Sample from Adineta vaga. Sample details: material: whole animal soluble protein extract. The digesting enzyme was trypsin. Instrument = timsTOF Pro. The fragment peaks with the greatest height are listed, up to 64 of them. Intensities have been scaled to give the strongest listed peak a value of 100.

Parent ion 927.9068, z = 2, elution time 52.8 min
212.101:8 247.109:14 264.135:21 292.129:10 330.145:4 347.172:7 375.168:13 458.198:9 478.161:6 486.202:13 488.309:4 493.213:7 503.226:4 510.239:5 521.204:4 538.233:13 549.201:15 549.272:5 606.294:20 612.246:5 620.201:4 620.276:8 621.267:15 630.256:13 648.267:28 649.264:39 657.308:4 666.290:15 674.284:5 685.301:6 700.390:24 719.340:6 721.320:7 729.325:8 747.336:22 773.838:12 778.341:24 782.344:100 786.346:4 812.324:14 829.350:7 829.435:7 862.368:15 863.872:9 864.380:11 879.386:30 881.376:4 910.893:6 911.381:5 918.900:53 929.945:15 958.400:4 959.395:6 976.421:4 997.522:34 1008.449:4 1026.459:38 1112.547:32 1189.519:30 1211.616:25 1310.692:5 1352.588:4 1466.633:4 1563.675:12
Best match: QYPNYYFTGDGC(+57.02)EIK (confident)
Molecular formula: C84H115N19O27S; Mass error: +3.2 ppm; Backbone bonds with an ion: 11 of 14
Ion assignments:
y13++ 782.344
prec-H2O++ 918.900
b5-NH3 649.264
y9 1026.459
y8 879.386
y10 1189.519
y7 778.341
a2 264.135
y5 606.294
y8-NH3 862.368
b5 666.290
b6-NH3 812.324
b4-NH3 486.202
int(YPNY) 538.233
int(YPN) 375.168
y13-NH3++ 773.838
y13 1563.675
y14++ isotope 864.380
b2 292.129
y14++ 863.872
int(PN) 212.101
y6 721.320
b6 829.350
b7-NH3 959.395
int(PNYYF) 685.301
y4 549.272
b7-H2O 958.400
y11 1352.588
y9-H2O 1008.449
b7 976.421
b4 503.226
int(PNYYFT) 786.346
y12 1466.633